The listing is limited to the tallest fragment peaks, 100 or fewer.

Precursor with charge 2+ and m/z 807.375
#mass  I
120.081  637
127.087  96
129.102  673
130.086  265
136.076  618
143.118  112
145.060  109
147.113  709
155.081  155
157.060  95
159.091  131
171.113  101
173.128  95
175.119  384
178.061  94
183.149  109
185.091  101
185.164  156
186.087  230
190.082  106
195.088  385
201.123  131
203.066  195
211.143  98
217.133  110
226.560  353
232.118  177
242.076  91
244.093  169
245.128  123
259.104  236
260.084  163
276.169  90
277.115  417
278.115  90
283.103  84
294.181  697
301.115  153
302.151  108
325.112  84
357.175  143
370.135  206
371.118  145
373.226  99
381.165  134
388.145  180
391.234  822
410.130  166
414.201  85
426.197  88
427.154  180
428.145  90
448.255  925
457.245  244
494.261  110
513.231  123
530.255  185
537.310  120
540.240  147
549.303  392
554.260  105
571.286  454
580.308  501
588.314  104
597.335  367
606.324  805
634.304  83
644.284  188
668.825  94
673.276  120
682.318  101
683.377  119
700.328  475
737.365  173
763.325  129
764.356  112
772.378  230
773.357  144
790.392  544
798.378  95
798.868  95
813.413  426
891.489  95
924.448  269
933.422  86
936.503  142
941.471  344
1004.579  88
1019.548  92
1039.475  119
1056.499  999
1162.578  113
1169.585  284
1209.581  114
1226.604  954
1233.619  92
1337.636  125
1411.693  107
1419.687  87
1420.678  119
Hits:
  SN(+0.98)GQGLDQLENYFK (secure, 98%)
Modifications: deamidation on N2; Theoretical neutral mass: 1612.7369 Da; Intensity explained: 50%; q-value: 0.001; Protein match: Small ribosomal subunit protein bS6 (rpsF, H9UA36); Location: 68-81; Protein's organism: Fervidobacterium pennivorans; Precursor neutral mass: 1612.735 Da
Assignments:
120.081  imm(F)
129.102  y1-H2O
130.086  y1-NH3
136.076  imm(Y)
143.118  int(GL-CO)
147.113  y1
171.113  int(GL)
186.087  int(GQ)
203.066  b2
242.076  b3-H2O
244.093  int(DQ)
260.084  b3
276.169  y2-H2O
278.115  int(NY)
294.181  y2
301.115  int(N(+0.98)GQ)
357.175  int(LDQ)
370.135  b4-H2O
371.118  b4-NH3
388.145  b4
414.201  int(QGLD)
427.154  b5-H2O
428.145  b5-NH3
457.245  y3
540.240  b6-H2O
554.260  y4-NH3
571.286  y4
668.825  y11-H2O^2
673.276  b7
682.318  y5-H2O
700.328  y5
798.868  precursor-NH3^2
813.413  y6
924.448  y7-NH3
941.471  y7
1039.475  y8-NH3
1056.499  y8
1169.585  y9
1209.581  y10-NH3
1226.604  y10
1337.636  y11-NH3
1411.693  y12

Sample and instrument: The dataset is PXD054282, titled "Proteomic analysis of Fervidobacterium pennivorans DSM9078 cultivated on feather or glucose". The sample under study is from Fervidobacterium pennivorans DSM 9078. Proteolysis: trypsin. The instrument was Orbitrap Exploris 480.